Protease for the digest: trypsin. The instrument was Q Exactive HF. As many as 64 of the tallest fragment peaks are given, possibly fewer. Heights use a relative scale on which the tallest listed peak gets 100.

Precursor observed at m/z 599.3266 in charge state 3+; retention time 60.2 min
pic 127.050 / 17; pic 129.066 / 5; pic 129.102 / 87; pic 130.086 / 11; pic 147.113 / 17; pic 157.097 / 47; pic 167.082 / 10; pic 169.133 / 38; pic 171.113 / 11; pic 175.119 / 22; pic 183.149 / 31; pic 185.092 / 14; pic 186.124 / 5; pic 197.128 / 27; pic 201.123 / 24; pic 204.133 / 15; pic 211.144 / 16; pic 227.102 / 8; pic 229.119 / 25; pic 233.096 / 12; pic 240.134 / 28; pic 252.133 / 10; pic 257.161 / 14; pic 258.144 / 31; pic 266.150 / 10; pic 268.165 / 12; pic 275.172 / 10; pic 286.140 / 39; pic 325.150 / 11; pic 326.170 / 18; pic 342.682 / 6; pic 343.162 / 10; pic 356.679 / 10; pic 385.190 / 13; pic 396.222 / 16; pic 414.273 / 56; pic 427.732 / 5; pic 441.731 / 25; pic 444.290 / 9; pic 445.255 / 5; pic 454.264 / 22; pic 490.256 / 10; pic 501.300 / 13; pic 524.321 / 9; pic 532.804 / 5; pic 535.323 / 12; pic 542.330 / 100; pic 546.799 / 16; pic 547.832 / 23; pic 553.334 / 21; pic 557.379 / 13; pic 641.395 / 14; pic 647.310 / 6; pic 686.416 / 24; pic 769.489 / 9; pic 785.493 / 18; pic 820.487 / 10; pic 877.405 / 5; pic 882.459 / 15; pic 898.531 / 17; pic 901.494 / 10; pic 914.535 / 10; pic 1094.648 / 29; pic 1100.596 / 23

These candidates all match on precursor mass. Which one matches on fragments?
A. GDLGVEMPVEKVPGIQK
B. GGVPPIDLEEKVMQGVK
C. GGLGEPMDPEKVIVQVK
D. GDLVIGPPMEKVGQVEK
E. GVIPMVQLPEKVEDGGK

Answer: A, GDLGVEMPVEKVPGIQK. b and y ions matched to peaks: 10 for A, 1 for B, 1 for C, 2 for D and 3 for E.

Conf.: high
Fragment assignments:
| m/z | ion |
|---|---|
| 129.102 | y(1)-H2O |
| 130.086 | y(1)-NH3 |
| 147.113 | y(1) |
| 257.161 | y(2)-H2O |
| 258.144 | a(3) |
| 268.165 | int. PGI |
| 275.172 | y(2) |
| 286.140 | b(3) |
| 325.150 | b(4)-H2O |
| 326.170 | int. PVE |
| 343.162 | b(4) |
| 396.222 | int. PGIQ |
| 454.264 | int. PVEK |
| 542.330 | y(5) |
| 547.832 | y(10) 2+ |
| 553.334 | int. PVEKV |
| 641.395 | y(6) |
| 769.489 | y(7) |
| 898.531 | y(8) |
| 1094.648 | y(10) |